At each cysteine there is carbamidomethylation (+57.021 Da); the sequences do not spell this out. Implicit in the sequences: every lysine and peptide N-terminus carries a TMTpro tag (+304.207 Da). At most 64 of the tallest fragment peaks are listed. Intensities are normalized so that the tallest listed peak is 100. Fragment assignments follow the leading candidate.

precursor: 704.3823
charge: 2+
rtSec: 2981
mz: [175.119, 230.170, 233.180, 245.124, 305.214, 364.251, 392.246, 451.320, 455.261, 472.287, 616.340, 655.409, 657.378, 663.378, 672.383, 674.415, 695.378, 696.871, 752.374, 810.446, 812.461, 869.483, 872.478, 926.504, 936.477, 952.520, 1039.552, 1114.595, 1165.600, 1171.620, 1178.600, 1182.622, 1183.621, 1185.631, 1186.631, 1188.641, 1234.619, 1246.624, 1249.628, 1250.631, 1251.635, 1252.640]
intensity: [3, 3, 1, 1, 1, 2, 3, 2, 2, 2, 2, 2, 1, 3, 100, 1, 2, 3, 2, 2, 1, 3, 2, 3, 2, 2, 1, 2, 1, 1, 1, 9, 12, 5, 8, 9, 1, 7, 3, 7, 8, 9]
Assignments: y1 = 175.119 | y4 = 472.287 | y6 = 616.340 | y8 = 812.461 | y9 = 869.483 | b1 = 392.246 | b7 = 936.477 | y2-NH3 = 245.124 | y4-NH3 = 455.261 | y10-CH4SO = 952.520 | b7-CH4SO = 872.478 | a1 = 364.251 | precursor-CH4SO++ = 672.383 | precursor-H2O++ = 695.378 | intact tag = 305.214
First choice: SM[Oxidation]GPVGSPLSR
Certainty: good, 90%
Modified residues: oxidation on M2
Theoretical neutral mass: 1406.7512 Da
Precursor mass error: -0.8 ppm
From protein: Phosphoenolpyruvate carboxykinase [GTP], mitochondrial (PCK2, Q16822)
Location: 163-173
Order not shown by the fragments: P4-V5, G6-S7, P8-S10

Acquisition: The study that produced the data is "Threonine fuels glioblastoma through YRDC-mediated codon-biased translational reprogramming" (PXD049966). The sample was taken from Homo sapiens. Enzyme: trypsin. The measurements used Orbitrap Fusion Lumos as the mass spectrometer and HCD for fragmentation.